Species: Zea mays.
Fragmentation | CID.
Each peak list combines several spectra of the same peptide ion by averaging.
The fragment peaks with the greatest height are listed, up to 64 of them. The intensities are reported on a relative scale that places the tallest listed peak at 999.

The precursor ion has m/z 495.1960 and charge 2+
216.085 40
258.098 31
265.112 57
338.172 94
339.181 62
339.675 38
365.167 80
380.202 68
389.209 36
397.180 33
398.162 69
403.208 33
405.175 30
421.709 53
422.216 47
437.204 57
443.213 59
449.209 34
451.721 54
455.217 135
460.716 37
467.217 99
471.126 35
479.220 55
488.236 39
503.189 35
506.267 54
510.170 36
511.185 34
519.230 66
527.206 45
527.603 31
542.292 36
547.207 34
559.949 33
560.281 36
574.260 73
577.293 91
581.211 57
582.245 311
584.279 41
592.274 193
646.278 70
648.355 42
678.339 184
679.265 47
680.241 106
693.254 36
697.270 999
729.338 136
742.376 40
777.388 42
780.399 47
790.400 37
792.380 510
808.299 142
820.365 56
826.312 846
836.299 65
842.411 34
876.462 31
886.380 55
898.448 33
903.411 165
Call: YEDDEYR
Confidence: 0.99
Could also be: none found
Elemental formula: C42H56N10O18; Theoretical neutral mass: 988.3774 Da; Share of listed intensity explained: 42%; Backbone bonds with an ion: 4 of 6
Peak identities: {"y5": 697.270, "y6": 826.312, "y4": 582.245, "y6-H2O": 808.299, "y5-NH3": 680.241, "y3": 467.217, "a2": 265.112, "y5-H2O": 679.265, "y3-H2O": 449.209}